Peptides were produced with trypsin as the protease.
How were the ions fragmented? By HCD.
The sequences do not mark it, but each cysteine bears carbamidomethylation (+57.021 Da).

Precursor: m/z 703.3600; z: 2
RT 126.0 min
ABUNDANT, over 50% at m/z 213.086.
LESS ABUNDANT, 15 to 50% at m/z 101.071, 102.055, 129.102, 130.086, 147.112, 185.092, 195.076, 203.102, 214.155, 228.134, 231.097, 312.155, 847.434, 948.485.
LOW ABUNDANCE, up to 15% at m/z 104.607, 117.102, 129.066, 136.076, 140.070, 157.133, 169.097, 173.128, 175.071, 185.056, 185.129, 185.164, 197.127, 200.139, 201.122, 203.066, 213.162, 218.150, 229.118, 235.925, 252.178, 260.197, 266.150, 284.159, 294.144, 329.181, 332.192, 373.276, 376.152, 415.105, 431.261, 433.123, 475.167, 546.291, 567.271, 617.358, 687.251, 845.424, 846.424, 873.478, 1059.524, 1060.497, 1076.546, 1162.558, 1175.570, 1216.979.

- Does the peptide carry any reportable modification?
  Modified: yes (deamidation on Q9).

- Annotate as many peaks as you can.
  {"147.112": "y1", "260.197": "y2", "373.276": "y3", "847.434": "y7", "948.485": "y8", "1076.546": "y9", "231.097": "b2", "129.102": "y1-H2O", "130.086": "y1-NH3", "1059.524": "y9-NH3", "213.086": "b2-H2O", "312.155": "b3-H2O", "102.055": "a1", "203.102": "a2", "173.128": "internal TV-CO", "200.139": "internal VQ-CO", "201.122": "internal TV", "228.134": "internal VQ", "329.181": "internal TVQ", "475.167": "internal TEDQ(+0.98)", "101.071": "imm(Q)"}

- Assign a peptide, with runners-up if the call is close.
  ETVQTTEDQ(+0.98)ILK
Conf.: good